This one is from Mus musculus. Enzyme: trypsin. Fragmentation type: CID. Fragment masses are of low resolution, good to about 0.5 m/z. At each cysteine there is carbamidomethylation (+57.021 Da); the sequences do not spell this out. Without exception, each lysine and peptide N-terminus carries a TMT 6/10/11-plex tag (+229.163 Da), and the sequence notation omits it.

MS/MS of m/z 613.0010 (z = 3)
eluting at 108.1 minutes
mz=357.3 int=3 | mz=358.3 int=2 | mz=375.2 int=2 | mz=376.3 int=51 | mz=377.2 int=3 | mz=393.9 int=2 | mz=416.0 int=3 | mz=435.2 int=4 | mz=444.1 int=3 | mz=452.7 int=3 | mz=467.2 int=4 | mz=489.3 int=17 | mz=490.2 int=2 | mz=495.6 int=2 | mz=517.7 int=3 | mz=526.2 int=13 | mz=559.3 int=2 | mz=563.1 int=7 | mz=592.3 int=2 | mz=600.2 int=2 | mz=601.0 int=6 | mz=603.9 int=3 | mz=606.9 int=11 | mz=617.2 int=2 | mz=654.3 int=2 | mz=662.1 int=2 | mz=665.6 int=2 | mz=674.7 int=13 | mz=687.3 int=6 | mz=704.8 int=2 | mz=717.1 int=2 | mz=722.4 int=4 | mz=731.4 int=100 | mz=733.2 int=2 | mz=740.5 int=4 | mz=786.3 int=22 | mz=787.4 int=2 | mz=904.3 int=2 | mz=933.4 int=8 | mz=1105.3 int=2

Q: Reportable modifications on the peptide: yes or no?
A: The answer is no.

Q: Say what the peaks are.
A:
y1	376.3
y1 iso1	377.2
y6^2	452.7
b6^2	467.2
y2	489.3
y2 iso1	490.2
y7^2	526.2
prec-H2O^3	606.9
y3	617.2
b10^2	674.7
b4	687.3
b11-H2O^2	722.4
b11^2	731.4
b5	786.3
b5 iso1	787.4
y6	904.3
b6	933.4

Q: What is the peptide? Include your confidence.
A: EWAAVFGDDQLK
Reliability: 0.99

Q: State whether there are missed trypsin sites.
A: Count: 0.

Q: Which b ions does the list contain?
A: b4, b5, b6, b10 and b11.

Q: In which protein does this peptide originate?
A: Islet cell autoantigen 1 (Ica1, P97411), residues 388 to 399.

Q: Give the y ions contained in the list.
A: y1, y2, y3, y6 and y7.